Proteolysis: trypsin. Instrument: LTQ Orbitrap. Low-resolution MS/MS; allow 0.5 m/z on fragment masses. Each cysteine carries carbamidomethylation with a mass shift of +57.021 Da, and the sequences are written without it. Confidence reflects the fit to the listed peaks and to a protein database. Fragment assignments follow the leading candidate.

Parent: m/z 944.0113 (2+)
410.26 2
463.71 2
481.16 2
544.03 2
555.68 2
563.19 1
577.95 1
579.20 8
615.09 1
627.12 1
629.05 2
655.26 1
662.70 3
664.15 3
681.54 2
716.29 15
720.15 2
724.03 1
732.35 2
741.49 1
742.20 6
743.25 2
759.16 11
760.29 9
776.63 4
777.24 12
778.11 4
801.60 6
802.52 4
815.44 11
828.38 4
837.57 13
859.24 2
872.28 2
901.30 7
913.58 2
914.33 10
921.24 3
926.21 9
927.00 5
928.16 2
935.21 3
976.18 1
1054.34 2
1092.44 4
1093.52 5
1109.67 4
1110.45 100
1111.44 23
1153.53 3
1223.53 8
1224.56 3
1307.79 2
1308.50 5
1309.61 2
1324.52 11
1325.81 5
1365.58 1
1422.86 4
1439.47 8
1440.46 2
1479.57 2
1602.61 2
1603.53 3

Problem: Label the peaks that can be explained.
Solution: y11 1110.45, y11 13C 1111.44, y7 716.29, y16^2+ 837.57, b7 777.24, y8 815.44, b7-H2O 759.16, y13 1324.52, y9 914.33, y12 1223.53, y6 579.20, b12 1308.50, y11-NH3 1093.52, b7 13C 778.11, y11-H2O 1092.44, y16-H2O^2+ 828.38, y13^2+ 662.70, y12 13C 1224.56, b11-H2O 1153.53, b6 664.15, y15 1602.61, b10-H2O 1054.34, b14 1479.57, b12 13C 1309.61, b13 1365.58

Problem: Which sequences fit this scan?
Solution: NVAYDTLPVVVHGNGPTK[+6.0201] - almost certain

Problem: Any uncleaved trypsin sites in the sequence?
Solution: There are none.

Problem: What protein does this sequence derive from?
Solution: Multifunctional procollagen lysine hydroxylase and glycosyltransferase LH3 (Plod3, Q9R0E1), residues 245 to 262.